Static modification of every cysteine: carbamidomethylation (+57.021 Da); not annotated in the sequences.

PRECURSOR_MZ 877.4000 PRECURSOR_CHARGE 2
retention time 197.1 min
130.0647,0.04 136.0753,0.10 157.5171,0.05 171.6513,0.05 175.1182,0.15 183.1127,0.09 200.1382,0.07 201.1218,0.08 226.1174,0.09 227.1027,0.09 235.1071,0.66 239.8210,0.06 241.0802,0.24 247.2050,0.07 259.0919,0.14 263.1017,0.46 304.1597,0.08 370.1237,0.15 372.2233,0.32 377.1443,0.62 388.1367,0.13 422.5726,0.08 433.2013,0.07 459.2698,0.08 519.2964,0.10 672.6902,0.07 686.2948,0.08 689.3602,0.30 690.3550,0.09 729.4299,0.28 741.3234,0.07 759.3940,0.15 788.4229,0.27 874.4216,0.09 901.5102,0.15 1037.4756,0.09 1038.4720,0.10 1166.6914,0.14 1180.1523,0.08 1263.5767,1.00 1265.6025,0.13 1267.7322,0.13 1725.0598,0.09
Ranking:
#1 DFNLPEYDLNVEER at M+1: likely, 65%
#2 DFN(deam)LPEYDLNVEER: unlikely, 25%
Deamidation and a 13C precursor both add about 1 Da.
Protein match: Erbin (ERBIN, Q96RT1)
Position in protein: 727-740
Assignments for the first candidate:
y1+: 175.1182
y2+: 304.1597
y3+: 433.2013
y6+: 759.3940
y7+: 874.4216
y8+: 1037.4756
y10+: 1263.5767
b2+: 263.1017
b3+: 377.1443
a2+: 235.1071
internal PE: 227.1027
internal EE-H2O: 241.0802
internal EE: 259.0919
Imm-Y: 136.0753
y8+ isotope: 1038.4720

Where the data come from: Organism: Homo sapiens. Sample conditions: method: SILAC spike-in standard, Q Exactive LC-MS/MS. Digestion protease: trypsin. Precursors were fragmented using HCD.